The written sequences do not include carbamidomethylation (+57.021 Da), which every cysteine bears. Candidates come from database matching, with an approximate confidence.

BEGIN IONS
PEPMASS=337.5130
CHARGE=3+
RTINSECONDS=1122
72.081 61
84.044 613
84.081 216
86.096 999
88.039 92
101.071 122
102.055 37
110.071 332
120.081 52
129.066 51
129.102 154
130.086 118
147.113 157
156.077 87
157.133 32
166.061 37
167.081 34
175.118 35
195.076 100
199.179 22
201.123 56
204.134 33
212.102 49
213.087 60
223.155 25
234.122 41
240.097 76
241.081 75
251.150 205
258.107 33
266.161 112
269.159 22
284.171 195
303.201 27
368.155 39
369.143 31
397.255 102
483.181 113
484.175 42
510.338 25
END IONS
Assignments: {"y1 +K": 147.113, "y2 +H": 284.171, "y3 +L": 397.255, "y4 +L": 510.338, "b2 +QE": 258.107, "y1-H2O": 129.102, "y1-NH3": 130.086, "y2-H2O": 266.161, "b2-H2O": 240.097, "b2-NH3": 241.081, "b3-H2O": 368.155, "b3-NH3": 369.143, "b4-H2O": 483.181, "a1": 101.071, "internal-LH-CO": 223.155, "internal-LH": 251.150, "imm. E-H2O": 84.044, "imm. K-NH3": 84.081, "imm. L/I": 86.096, "imm. D": 88.039, "imm. E": 102.055, "imm. H": 110.071}
Top candidate: QEQDLLHK 99%
PTMs: none
Chemical formula: C43H71N13O15
Theoretical neutral mass: 1009.5193 Da
Error: -2.1 ppm
Matched intensity: 82%
Residues the ladder does not order: Q1-E2, Q3-D4

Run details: The study's record names Caenorhabditis elegans and Homo sapiens. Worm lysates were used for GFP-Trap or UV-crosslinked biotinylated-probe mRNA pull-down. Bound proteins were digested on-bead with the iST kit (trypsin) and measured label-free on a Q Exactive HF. Cleaved with trypsin. Data were collected with HCD fragmentation on Q Exactive HF.